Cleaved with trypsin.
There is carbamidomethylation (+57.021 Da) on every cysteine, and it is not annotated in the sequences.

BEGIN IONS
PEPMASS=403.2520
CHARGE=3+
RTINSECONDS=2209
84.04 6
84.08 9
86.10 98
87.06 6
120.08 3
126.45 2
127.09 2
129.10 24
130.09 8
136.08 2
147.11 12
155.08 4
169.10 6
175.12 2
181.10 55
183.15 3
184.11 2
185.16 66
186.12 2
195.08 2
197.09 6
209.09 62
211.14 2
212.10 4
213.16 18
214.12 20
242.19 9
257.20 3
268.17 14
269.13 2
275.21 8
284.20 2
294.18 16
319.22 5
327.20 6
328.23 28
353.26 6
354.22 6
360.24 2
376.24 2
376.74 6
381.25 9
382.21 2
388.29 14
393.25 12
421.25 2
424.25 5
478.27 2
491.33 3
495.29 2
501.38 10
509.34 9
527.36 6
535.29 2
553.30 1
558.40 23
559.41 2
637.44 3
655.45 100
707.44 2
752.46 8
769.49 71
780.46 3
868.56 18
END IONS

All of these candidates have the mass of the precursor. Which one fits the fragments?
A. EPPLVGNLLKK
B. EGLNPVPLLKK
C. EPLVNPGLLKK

(C)

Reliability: 99%
Annotation: {"84.04": "imm(E-H2O)", "84.08": "imm(K-NH3)", "86.10": "imm(L/I)", "87.06": "imm(N)", "127.09": "int. PG-CO", "129.10": "y(1)-H2O", "130.09": "y(1)-NH3", "147.11": "y(1)", "155.08": "int. PG", "183.15": "int. PL-CO", "184.11": "int. NP-CO", "185.16": "int. LV-CO", "186.12": "int. VN-CO", "209.09": "b(2)-H2O", "211.14": "int. PL", "212.10": "int. NP", "213.16": "int. LV", "214.12": "int. VN", "242.19": "int. LK", "257.20": "y(2)-H2O", "268.17": "int. PGL", "269.13": "int. NPG", "275.21": "y(2)", "284.20": "int. GLL", "327.20": "int. LVN", "328.23": "y(6)++", "360.24": "y(10)+++", "376.74": "y(7)-NH3++", "381.25": "int. PGLL", "382.21": "int. NPGL", "388.29": "y(3)", "421.25": "b(4)-H2O", "424.25": "int. PLVN", "491.33": "y(9)++", "501.38": "y(4)", "509.34": "int. PGLLK", "535.29": "b(5)-H2O", "553.30": "b(5)", "558.40": "y(5)", "655.45": "y(6)", "752.46": "y(7)-NH3", "769.49": "y(7)", "868.56": "y(8)"}